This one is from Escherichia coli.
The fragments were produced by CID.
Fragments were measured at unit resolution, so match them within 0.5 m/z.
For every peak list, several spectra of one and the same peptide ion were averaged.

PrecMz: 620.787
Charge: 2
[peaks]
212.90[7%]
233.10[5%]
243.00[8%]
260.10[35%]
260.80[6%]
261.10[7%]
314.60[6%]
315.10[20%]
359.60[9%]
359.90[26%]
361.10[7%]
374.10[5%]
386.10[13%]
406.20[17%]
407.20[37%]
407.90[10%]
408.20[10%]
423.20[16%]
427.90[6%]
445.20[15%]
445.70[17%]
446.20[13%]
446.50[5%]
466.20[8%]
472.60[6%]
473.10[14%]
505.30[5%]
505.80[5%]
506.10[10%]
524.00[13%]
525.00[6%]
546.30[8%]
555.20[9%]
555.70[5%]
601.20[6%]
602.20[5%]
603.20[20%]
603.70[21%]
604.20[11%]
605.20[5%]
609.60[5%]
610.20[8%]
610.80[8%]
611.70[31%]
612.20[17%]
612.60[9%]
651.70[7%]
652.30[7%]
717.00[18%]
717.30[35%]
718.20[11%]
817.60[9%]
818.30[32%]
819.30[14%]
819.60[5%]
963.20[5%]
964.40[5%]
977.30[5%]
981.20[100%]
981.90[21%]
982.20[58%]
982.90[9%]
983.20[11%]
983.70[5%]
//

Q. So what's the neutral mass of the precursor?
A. Mass (neutral) 1239.559 Da, computed as (m/z − 1.00728) × 2.

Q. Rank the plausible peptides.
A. MQYTPDTAWK, high

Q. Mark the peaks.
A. 243.00 [b2-NH3], 260.10 [b2], 315.10 [y2-H2O], 386.10 [y3-H2O], 406.20 [b3-NH3], 423.20 [b3], 505.30 [y4], 506.10 [b4-H2O], 524.00 [b4], 525.00 [b4 13C], 555.20 [y9++], 603.20 [b5-H2O or y5-NH3], 611.70 [p-H2O++], 717.30 [y6], 818.30 [y7], 981.20 [y8]

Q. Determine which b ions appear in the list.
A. b2, b3 and b4.

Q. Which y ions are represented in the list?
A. y4, y6, y7, y8 and y9.

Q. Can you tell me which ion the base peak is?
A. m/z 981.20 is y8: the last 8 residues (YTPDTAWK), charge 1+.